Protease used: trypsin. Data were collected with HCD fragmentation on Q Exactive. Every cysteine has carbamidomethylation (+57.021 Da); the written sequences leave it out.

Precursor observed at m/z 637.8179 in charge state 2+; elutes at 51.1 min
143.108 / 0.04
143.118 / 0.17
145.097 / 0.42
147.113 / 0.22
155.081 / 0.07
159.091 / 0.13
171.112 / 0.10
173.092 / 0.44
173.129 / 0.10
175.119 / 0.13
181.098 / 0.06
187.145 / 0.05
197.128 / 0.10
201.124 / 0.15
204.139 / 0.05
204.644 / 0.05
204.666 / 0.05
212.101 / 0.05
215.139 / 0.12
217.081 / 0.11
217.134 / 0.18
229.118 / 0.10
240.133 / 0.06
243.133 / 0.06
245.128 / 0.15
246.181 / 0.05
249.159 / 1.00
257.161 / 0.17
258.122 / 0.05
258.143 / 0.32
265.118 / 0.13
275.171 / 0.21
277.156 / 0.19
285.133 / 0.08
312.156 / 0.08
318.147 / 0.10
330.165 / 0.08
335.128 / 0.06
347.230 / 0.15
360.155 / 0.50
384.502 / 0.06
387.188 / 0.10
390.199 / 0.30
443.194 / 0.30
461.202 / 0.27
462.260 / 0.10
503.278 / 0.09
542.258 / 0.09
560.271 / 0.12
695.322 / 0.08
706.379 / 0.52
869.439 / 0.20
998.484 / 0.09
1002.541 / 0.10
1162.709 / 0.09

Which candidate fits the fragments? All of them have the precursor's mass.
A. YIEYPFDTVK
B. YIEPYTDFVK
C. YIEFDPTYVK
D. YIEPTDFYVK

Selected: A, YIEYPFDTVK. The matched b and y ions number 8 for A, 5 for B, 5 for C and 5 for D.

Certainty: very high, 99%
Marked peaks: 249.16 a(2), 706.38 y(6), 360.16 int. PFD, 461.20 int. PFDT, 147.11 y(1), 869.44 y(7), 277.16 b(2), 347.23 y(3), 560.27 int. PFDTV, 462.26 y(4), 998.48 y(8), 246.18 y(2)